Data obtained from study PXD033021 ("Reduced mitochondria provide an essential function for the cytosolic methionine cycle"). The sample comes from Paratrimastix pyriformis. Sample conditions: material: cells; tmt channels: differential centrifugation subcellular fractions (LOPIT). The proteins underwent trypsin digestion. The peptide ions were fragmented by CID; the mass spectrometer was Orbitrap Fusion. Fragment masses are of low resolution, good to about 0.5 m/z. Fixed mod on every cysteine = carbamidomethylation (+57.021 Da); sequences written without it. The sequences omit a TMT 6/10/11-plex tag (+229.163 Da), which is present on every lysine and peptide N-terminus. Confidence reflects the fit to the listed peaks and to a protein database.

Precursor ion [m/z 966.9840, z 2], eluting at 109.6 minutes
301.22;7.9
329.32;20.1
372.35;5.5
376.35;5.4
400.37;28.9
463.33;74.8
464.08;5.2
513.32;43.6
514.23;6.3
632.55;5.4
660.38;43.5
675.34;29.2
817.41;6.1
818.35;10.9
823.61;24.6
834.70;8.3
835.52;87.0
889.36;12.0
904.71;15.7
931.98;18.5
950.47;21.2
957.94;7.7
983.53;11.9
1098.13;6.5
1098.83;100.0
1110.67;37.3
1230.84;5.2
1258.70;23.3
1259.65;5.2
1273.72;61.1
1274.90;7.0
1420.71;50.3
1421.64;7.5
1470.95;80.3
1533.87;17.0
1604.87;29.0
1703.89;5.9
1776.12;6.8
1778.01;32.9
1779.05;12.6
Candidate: VALFYCDCPDSK - near certain, 99%
Calculated mass: 1931.9527 Da
Share of listed intensity explained: 87%
Backbone bonds with an ion: 10 of 11
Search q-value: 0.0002
Protein: E3 ubiquitin-protein ligase HERC2 (PAPYR_6903, A0ABQ8UH86)
Location: 2472-2483
Taxon: Paratrimastix pyriformis
Residues the ladder does not order: P9-D10
Annotation:
1098.83,b7+
835.52,y5+
1470.95,b10+
463.33,y2+
1273.72,y8+
1420.71,y9+
513.32,b3+
660.38,b4+
1110.67,y7+
675.34,y4+
1604.87,y11+
400.37,b2+
823.61,b5+
1258.70,b8+
950.47,y6+
329.32,b1+
1533.87,y10+
983.53,b6+
818.35,y5-NH3+
301.22,a1+
957.94,precursor-H2O++
1421.64,y9+ isotope
1274.90,y8+ isotope
514.23,b3+ isotope
817.41,y5-H2O+
372.35,a2+
376.35,y1+
632.55,a4+
1230.84,a8+
1259.65,b8+ isotope